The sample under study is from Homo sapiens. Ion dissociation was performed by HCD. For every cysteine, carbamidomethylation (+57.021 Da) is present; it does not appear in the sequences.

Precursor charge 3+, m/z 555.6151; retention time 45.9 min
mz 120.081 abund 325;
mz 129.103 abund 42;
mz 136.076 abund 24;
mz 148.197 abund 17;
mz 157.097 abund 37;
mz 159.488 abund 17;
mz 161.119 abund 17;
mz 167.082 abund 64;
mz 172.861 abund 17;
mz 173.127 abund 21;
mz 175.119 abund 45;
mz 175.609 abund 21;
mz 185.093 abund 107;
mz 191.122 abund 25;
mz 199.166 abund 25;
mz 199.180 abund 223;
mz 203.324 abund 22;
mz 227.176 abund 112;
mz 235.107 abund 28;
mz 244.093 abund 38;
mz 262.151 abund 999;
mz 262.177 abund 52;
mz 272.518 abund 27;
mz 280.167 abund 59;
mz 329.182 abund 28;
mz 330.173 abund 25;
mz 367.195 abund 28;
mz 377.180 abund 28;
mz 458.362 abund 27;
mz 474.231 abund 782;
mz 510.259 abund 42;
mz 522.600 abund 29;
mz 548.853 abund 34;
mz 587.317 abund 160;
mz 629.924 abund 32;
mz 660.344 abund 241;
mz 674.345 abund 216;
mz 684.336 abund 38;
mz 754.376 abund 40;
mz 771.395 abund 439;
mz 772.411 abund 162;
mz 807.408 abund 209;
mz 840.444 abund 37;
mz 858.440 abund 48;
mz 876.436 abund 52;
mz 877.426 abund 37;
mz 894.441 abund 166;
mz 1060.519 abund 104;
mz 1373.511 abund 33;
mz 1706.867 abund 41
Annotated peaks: [(175.119, "y1"), (262.151, "y2"), (377.180, "y3"), (474.231, "y4"), (587.317, "y5"), (674.345, "y6"), (771.395, "y7"), (858.440, "y8"), (660.344, "b6"), (807.408, "b7"), (894.441, "b8"), (754.376, "y7-NH3"), (876.436, "b8-H2O"), (877.426, "b8-NH3"), (1060.519, "b10-H2O"), (157.097, "int(SP-CO)"), (167.082, "int(SP-H2O)"), (185.093, "int(SP)"), (235.107, "int(FS)"), (510.259, "int(PSLPD)"), (120.081, "Imm-F")]
Matches:
1. KTDLMAFSPSLPDSR (prob. 99%)
Molecular formula: C72H117N19O24S
Calculated monoisotopic mass: 1663.8240 Da
Mass error: -0.3 ppm
Matched intensity: 77%
Cleavages seen: 9 of 14
From protein: Protocadherin alpha-4 (PCDHA4, Q9UN74)
Organism: Homo sapiens
Neutral mass: 1663.823 Da
Residues the ladder does not order: K1-A6